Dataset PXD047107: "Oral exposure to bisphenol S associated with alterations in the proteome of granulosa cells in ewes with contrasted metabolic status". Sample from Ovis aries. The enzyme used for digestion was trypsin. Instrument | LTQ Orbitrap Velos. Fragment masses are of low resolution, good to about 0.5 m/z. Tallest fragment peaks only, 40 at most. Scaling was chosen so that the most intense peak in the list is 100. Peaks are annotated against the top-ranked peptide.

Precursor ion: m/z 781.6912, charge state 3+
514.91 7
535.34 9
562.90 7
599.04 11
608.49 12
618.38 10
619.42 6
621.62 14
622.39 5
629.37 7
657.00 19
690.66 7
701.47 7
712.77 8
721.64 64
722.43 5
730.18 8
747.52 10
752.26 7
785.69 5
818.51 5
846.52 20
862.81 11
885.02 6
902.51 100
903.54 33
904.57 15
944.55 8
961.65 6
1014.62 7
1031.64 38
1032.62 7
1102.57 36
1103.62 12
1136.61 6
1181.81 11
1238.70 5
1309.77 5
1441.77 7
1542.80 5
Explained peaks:
514.91  b11^2
562.90  b12-H2O^2
618.38  y18^3
621.62  b13^2
629.37  b6
657.00  b14^2
721.64  b15^2
818.51  b17-H2O^2
862.81  b18^2
902.51  y8
903.54  y8+i
1031.64  y9
1032.62  y9+i
1102.57  y10
1103.62  y10+i
1136.61  y22^2
1441.77  b15
Proposed peptides:
#1 APEHGHGVEGGNVAEPDADVTER, 90%
Mods: none | Molecular formula: C96H147N31O38 | Error: -0.2 ppm | Intensity explained: 67% | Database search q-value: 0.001 | From protein: Hemopexin (HPX, A0AC11BH07) | Residues: 29-51 | Species: Ovis aries | Measured neutral mass: 2342.052 Da | Order not shown by the fragments: P2-G5, G7-G11, N12-V13, P16-A18, D19-R23